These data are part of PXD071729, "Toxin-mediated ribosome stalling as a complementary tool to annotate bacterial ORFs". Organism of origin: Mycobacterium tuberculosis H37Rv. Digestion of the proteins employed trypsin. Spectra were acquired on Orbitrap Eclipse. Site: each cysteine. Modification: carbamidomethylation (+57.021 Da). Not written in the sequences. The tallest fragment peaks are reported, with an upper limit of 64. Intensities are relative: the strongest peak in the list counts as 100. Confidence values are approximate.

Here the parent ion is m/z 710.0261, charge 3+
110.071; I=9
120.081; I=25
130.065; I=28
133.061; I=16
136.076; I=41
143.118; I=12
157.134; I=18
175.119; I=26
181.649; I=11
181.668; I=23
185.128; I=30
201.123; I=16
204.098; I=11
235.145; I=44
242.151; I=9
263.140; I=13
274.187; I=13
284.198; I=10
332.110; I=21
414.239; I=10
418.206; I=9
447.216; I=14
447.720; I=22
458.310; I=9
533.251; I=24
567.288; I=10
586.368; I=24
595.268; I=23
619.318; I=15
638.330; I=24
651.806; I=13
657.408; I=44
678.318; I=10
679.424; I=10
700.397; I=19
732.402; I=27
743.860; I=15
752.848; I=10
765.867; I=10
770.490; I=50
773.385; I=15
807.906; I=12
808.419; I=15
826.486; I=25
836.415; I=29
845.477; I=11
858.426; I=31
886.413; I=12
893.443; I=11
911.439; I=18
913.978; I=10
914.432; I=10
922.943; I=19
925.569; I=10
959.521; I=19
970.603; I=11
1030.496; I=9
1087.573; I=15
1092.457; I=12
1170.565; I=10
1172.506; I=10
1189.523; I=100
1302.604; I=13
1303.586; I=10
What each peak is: 175.119 -> y(1), 1092.457 -> y(8), 1189.523 -> y(9), 595.268 -> y(9)^2, 1302.604 -> y(10), 651.806 -> y(10)^2, 743.860 -> y(12)^2, 807.906 -> y(14)^2, 858.426 -> y(15)^2, 922.943 -> y(16)^2, 185.128 -> b(2), 284.198 -> b(3), 1172.506 -> y(9)-NH3, 914.432 -> y(16)-NH3^2, 157.134 -> a(2), 110.071 -> H immonium, 120.081 -> F immonium
Best match: LAVETGAALLPTHCWFEGR - secure
Explained intensity: 31%; Bonds covered: 9 of 18; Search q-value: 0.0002; From protein: Phosphatidylinositol mannoside acyltransferase (patA, P9WMB5); Protein's organism: Mycobacterium tuberculosis; Precursor neutral mass: 2127.056 Da